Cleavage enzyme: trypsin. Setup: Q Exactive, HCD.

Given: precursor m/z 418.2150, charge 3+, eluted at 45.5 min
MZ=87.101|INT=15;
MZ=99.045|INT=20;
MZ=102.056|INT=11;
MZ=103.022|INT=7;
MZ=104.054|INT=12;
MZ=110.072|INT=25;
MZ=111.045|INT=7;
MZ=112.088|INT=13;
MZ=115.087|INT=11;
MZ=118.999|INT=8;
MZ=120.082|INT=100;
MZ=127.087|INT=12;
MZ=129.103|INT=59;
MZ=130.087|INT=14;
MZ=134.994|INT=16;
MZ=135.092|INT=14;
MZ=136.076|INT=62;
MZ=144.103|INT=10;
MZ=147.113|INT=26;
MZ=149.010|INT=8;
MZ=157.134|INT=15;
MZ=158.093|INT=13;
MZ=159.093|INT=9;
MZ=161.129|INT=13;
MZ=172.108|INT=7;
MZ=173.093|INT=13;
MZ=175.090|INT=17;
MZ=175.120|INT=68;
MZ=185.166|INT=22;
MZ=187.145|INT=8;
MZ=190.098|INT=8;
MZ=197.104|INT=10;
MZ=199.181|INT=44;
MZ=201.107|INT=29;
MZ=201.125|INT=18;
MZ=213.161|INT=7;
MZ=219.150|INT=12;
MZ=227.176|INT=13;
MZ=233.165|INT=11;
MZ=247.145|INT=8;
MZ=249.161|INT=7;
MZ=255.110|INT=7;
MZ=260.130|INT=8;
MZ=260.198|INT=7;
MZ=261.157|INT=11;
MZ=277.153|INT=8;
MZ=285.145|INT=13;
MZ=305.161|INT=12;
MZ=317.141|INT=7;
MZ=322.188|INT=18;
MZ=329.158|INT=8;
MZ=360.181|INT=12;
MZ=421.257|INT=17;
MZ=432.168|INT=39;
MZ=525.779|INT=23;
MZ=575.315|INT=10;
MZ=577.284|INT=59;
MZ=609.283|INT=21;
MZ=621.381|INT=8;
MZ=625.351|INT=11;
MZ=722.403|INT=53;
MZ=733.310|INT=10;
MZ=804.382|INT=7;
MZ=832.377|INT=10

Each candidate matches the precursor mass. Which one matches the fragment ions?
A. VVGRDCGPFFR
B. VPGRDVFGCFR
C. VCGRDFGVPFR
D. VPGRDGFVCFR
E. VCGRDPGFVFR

(E)
Matching b and y ions: 3 for A, 3 for B, 5 for C, 3 for D and 8 for E.

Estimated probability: 0.99
Matched peaks: 120.08 -> Imm-F, 175.12 -> y1, 577.28 -> y10++, 722.40 -> y6, 432.17 -> int(CGRD), 525.78 -> y9++, 322.19 -> y2, 175.09 -> a2, 421.26 -> y3, 112.09 -> Imm-R-NH3, 158.09 -> y1-NH3, 305.16 -> y2-NH3, 625.35 -> y5, 832.38 -> b8, 329.16 -> int(GRD), 804.38 -> a8, 317.14 -> int(CGR)